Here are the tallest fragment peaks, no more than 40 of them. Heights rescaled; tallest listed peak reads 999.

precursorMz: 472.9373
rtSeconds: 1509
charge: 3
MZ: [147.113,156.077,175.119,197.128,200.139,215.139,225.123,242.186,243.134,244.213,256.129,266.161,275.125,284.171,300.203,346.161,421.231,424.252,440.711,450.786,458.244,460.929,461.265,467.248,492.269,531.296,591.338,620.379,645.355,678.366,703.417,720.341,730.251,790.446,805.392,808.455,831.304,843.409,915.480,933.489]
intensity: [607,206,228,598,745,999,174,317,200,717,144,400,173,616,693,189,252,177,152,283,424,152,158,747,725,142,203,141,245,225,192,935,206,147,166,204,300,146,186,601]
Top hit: ELLKPGTSVAHHK
Conf.: 99%
Other possibilities: none
Molecular formula: C63H105N19O18
Monoisotopic mass: 1415.7885 Da
Precursor error: +1.1 ppm
Share of listed intensity explained: 54%
Bonds covered: 9 of 12
Source protein: 26s proteasome subunit P45 family protein, putative (EHI_177320, C4LY36)
Organism: Entamoeba histolytica
Residues the ladder does not order: E1-L2, P5-T7
Fragment assignments: {"y1": 147.113, "y2": 284.171, "y3": 421.231, "y4": 492.269, "y5": 591.338, "y6": 678.366, "y9": 933.489, "y9 2+": 467.248, "y10 2+": 531.296, "b2": 243.134, "y2-H2O": 266.161, "y9-H2O": 915.480, "y9-H2O 2+": 458.244, "b2-H2O": 225.123, "b6-H2O": 620.379, "b8-H2O": 808.455, "a2": 215.139, "int. LK": 242.186, "int. PGT": 256.129, "int. HH": 275.125, "int. AHH": 346.161}

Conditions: This one is from Entamoeba histolytica HM-1:IMSS. Sample details: strain: HM-1:IMSS; material: trophozoites; genotype: HA-EhRacM overexpression; treatment: DSP crosslinking; medium: BIS medium; extract: anti-HA co-immunoprecipitation eluate. Peptides were generated by digestion with trypsin. The peptides were measured on Orbitrap Fusion Lumos.